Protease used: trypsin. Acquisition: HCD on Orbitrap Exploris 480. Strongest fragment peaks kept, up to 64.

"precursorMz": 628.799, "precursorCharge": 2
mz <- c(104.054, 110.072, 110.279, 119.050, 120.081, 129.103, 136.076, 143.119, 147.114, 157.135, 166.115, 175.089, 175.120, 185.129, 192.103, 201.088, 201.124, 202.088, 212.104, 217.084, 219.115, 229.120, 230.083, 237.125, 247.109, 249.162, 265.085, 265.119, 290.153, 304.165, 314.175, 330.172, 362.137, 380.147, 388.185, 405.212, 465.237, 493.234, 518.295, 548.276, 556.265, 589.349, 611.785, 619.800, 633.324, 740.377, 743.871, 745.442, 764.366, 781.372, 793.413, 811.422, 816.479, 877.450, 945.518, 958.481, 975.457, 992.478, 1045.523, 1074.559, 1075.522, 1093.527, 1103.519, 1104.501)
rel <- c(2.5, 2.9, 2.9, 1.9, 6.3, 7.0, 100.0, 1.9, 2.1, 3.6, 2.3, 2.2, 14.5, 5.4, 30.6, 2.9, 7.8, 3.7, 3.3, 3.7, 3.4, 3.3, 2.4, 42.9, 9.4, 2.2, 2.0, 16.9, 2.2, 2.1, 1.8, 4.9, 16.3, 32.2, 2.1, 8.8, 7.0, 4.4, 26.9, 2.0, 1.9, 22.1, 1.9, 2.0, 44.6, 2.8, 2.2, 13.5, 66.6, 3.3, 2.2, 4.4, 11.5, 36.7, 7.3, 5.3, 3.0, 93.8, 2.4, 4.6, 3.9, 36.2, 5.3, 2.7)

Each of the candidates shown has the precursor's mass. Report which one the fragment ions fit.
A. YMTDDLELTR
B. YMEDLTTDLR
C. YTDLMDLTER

C, i.e. YTDLMDLTER. Matches among the b and y ions: 3 for A, 2 for B and 12 for C.

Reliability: 99%
Ions assigned: {"175.12": "y1", "304.17": "y2", "405.21": "y3", "518.30": "y4", "633.32": "y5", "764.37": "y6", "877.45": "y7", "992.48": "y8", "1093.53": "y9", "265.12": "b2", "380.15": "b3", "493.23": "b4", "388.19": "y3-NH3", "975.46": "y8-NH3", "1075.52": "y9-H2O", "247.11": "b2-H2O", "362.14": "b3-H2O", "237.13": "a2", "465.24": "a4", "201.12": "internal DL-CO", "217.08": "internal TD", "229.12": "internal DL", "104.05": "imm(M)", "136.08": "imm(Y)"}